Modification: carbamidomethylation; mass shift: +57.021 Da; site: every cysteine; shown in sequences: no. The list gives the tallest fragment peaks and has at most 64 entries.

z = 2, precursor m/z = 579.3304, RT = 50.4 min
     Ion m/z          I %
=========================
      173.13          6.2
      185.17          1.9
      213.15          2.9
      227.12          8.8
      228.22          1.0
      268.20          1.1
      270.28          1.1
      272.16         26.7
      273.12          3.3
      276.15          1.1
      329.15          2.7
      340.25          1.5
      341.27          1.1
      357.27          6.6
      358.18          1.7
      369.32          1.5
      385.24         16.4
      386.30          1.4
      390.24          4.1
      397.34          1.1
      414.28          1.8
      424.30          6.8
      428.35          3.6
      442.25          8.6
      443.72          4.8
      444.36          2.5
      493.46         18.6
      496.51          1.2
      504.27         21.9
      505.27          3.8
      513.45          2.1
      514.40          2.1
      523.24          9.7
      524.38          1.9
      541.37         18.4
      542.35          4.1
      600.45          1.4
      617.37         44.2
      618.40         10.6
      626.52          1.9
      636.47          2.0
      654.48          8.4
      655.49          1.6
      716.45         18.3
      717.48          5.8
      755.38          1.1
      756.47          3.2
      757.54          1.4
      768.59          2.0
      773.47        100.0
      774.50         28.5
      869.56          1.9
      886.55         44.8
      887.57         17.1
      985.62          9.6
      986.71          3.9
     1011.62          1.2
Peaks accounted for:
| m/z | ion |
|---|---|
| 390.24 | y(3) +NEK |
| 504.27 | y(4) +N |
| 617.37 | y(5) +I |
| 716.45 | y(6) +V |
| 773.47 | y(7) +G |
| 886.55 | y(8) +I |
| 443.72 | y(8)^2 |
| 985.62 | y(9) +V |
| 493.46 | y(9)^2 |
| 173.13 | b(2) +TA |
| 272.16 | b(3) +V |
| 385.24 | b(4) +I |
| 442.25 | b(5) +G |
| 541.37 | b(6) +V |
| 654.48 | b(7) +I |
| 1011.62 | b(10) +NNE |
| 756.47 | y(7)-NH3 |
| 424.30 | b(5)-H2O |
| 523.24 | b(6)-H2O |
| 357.27 | a(4) |
| 513.45 | a(6) |
| 386.30 | b(4) M+1 |
| 505.27 | y(4) M+1 |
| 524.38 | b(6)-H2O M+1 |
| 542.35 | b(6) M+1 |
| 618.40 | y(5) M+1 |
| 655.49 | b(7) M+1 |
| 717.48 | y(6) M+1 |
| 757.54 | y(7)-NH3 M+1 |
| 774.50 | y(7) M+1 |
| 887.57 | y(8) M+1 |
| 986.71 | y(9) M+1 |
Putative IDs:
1. TAVIGVINNEK	99%
PTMs: none | Molecular formula: C50H88N14O17 | Monoisotopic mass: 1156.6452 Da | Intensity explained: 90% | Cleavages seen: 8 of 10 | Measured neutral mass: 1156.646 Da | Peptide ends: one end was not made by the enzyme | Order not shown by the fragments: T1-A2, N9-E10

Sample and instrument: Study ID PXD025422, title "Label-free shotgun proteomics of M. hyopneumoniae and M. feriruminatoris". The study covers Mesomycoplasma hyopneumoniae 232 and Mycoplasma feriruminatoris. Recorded for this sample: strain: 232; material: cells; medium: Hayflick medium without glucose with 0.5% sodium pyruvate; time: 48 h growth. Proteolytic enzyme: trypsin. Mass spectrometer: LTQ Orbitrap Velos. Fragmentation method: CID. Fragment masses are of low resolution, good to about 0.5 m/z.